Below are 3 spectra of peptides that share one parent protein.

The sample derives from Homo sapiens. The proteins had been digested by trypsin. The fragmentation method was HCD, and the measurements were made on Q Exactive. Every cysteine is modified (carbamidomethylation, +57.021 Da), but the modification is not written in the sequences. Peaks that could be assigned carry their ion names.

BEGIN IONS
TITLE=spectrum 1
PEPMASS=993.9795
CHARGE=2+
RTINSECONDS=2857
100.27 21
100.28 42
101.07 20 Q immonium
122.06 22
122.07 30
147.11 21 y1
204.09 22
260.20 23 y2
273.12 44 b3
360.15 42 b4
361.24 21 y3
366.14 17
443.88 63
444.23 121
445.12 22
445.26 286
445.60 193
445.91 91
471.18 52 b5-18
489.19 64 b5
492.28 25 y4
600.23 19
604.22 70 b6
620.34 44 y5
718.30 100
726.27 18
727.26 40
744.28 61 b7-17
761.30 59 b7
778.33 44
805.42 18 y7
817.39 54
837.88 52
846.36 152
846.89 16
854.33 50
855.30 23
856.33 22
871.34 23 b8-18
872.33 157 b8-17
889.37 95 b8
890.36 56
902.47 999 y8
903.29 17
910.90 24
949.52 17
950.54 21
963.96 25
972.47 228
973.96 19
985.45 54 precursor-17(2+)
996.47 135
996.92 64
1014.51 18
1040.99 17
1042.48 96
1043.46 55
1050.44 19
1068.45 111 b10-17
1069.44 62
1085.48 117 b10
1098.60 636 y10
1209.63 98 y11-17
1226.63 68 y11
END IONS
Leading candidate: SGQSEDR(cit)QPVPGQQMTLK (probable, 90%)

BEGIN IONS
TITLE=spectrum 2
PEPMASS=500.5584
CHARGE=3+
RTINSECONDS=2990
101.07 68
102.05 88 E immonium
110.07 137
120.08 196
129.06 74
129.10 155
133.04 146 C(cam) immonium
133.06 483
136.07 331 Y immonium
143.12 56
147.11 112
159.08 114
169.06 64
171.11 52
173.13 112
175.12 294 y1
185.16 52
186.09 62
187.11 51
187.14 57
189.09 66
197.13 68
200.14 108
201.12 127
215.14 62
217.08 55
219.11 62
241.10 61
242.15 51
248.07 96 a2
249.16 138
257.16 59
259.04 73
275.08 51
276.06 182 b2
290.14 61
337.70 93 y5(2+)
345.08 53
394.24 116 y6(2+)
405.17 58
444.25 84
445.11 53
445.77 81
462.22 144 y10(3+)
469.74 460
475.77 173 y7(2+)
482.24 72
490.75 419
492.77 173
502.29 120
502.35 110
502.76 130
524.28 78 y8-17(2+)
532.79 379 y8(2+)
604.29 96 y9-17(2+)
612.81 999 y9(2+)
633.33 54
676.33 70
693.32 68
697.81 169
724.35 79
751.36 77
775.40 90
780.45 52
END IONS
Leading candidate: DCCNYITELRR (secure, 99%)

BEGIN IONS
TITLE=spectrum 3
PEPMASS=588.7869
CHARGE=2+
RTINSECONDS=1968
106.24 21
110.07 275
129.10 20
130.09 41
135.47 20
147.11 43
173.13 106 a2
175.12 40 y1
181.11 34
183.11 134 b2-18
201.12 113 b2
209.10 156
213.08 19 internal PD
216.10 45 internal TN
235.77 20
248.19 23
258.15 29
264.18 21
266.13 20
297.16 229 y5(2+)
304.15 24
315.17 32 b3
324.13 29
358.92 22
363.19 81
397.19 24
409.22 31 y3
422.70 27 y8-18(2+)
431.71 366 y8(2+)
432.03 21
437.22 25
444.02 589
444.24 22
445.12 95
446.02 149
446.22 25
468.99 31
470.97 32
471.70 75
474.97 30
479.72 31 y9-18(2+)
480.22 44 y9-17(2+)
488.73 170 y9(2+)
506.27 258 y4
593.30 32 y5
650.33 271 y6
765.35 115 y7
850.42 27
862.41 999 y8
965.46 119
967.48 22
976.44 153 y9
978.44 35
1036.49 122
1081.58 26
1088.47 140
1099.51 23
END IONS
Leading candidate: VTNPDGSPAYR (secure, 99%)

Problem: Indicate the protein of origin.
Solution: Complement C3 (C3, P01024).